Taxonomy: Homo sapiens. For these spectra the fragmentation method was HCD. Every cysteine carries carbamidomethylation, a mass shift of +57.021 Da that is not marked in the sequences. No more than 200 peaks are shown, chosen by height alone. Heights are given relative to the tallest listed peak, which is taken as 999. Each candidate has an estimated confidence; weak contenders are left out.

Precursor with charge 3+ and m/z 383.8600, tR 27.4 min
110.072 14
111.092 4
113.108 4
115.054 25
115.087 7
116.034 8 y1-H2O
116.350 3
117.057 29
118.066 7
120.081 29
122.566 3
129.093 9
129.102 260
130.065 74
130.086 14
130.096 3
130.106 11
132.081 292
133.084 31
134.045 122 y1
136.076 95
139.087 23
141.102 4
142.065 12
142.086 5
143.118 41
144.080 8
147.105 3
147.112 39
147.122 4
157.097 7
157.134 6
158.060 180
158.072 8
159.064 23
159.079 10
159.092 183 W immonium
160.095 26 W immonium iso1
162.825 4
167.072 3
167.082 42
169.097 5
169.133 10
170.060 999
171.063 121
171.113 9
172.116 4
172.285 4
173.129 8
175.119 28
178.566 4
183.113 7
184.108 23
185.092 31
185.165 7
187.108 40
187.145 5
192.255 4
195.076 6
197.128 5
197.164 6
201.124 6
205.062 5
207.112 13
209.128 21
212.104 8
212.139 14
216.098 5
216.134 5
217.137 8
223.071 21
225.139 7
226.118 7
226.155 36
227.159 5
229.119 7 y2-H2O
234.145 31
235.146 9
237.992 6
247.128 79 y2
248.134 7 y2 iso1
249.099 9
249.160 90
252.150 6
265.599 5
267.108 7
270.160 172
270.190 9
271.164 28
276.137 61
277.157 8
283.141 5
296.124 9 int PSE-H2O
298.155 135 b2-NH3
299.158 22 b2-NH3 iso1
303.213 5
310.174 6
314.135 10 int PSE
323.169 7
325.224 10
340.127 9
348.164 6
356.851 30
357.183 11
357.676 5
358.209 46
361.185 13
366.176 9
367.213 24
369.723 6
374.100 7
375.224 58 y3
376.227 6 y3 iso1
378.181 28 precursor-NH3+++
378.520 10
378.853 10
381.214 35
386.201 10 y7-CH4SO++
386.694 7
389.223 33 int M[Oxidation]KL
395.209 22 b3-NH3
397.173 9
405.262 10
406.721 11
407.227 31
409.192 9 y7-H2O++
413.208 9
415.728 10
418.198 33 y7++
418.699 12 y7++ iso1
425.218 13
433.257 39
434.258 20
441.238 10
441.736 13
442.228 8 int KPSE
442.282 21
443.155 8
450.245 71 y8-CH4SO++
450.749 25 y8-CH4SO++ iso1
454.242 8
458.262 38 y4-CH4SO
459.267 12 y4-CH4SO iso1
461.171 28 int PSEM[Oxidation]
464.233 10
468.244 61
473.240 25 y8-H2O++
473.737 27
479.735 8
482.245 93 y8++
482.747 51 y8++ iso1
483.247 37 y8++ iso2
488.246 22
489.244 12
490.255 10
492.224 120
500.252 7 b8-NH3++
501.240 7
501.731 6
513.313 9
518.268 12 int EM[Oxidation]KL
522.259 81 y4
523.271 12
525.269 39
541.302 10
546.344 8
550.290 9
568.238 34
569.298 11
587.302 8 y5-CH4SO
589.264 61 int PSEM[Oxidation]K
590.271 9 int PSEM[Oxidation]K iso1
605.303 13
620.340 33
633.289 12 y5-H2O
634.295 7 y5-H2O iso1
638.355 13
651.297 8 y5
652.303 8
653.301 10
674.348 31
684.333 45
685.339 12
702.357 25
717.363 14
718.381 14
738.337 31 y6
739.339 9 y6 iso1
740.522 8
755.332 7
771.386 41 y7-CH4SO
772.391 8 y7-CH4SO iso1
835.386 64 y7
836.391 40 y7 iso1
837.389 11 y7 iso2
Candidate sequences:
1. WKPSEM[Oxidation]KLD 99%
Chemical formula: C51H80N12O16S | Calculated monoisotopic mass: 1148.5536 Da | Mass error: +4.0 ppm | From protein: Ubiquitin carboxyl-terminal hydrolase 47 (USP47, Q96K76) | Protein positions: 1232-1240 | Species: Homo sapiens | Measured neutral mass: 1148.558 Da